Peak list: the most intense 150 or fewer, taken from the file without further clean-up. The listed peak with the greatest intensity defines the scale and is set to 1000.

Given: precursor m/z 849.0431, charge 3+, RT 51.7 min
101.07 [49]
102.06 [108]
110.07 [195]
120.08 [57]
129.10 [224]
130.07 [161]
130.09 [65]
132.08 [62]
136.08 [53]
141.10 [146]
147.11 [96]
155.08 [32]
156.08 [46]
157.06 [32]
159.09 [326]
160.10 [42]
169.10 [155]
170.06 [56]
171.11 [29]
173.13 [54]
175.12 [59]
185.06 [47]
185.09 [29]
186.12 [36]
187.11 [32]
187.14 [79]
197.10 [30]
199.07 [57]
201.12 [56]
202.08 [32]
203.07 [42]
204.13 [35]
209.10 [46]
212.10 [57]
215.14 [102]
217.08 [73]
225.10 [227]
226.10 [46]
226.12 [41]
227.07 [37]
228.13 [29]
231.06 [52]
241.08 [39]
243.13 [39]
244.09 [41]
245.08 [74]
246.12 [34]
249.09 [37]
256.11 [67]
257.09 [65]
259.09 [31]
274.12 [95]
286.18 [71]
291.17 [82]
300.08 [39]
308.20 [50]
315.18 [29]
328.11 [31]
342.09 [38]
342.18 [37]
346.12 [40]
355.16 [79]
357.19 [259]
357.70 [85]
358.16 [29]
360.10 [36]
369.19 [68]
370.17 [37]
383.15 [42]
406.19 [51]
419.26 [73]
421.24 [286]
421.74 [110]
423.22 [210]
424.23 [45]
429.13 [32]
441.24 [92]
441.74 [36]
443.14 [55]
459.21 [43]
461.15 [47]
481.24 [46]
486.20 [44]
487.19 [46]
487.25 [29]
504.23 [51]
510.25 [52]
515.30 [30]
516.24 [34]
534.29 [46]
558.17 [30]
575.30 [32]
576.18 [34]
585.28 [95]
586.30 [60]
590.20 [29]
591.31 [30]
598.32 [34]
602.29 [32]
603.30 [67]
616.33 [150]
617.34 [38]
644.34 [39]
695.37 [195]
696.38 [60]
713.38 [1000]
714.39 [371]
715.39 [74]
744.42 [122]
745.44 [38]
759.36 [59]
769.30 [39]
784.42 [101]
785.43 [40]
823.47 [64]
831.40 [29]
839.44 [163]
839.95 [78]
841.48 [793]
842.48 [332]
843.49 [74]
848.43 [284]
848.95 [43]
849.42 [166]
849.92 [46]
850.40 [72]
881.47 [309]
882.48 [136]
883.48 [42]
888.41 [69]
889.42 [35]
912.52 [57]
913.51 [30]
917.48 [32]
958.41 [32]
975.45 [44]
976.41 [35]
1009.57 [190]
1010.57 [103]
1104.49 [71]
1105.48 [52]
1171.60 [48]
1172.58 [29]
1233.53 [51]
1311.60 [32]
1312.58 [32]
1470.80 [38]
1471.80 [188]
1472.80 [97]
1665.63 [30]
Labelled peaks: 147.11 y1; 204.13 y2; 291.17 y3; 406.19 y4; 616.33 y6; 713.38 y7; 357.19 y7++; 784.42 y8; 881.47 y9; 441.24 y9++; 315.18 b2; 515.30 b4; 644.34 b5; 759.36 b6; 888.41 b7; 975.45 b8; 1104.49 b9; 1233.53 b10; 129.10 y1-H2O; 130.09 y1-NH3; 186.12 y2-H2O; 187.11 y2-NH3; 598.32 y6-H2O; 695.37 y7-H2O; 958.41 b8-NH3; 308.20 internal PPL; 328.11 internal ESE-H2O; 342.09 internal EDD-H2O; 346.12 internal ESE; 358.16 internal LED; 360.10 internal EDD; 370.17 internal SNPA; 423.22 internal PPLD; 461.15 internal EDES; 510.25 internal PPLDS; 591.31 internal PAPPLD; 102.06 imm. E; 159.09 imm. W; 160.10 imm. W isotope; 357.70 y7++ isotope; 424.23 internal PPLD isotope; 441.74 y9++ isotope; 696.38 y7-H2O isotope; 714.39 y7 isotope; 715.39 y7 2nd isotope; 785.43 y8 isotope; 882.48 y9 isotope; 883.48 y9 2nd isotope; 889.42 b7 isotope; 1105.48 b9 isotope
Likeliest peptide: KWSLEDESEEDDSNPAPPLDSGK
Assignment confidence: 0.99
PTMs: none
Monoisotopic mass: 2544.1140 Da
Precursor mass error: -2.6 ppm
Backbone bonds with an ion: 16 of 22
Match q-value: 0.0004
Neutral mass: 2544.107 Da

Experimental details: The origin of the sample is Drosophila melanogaster. Enzyme: trypsin. Peptides were fragmented with HCD and the spectra were recorded on Q Exactive.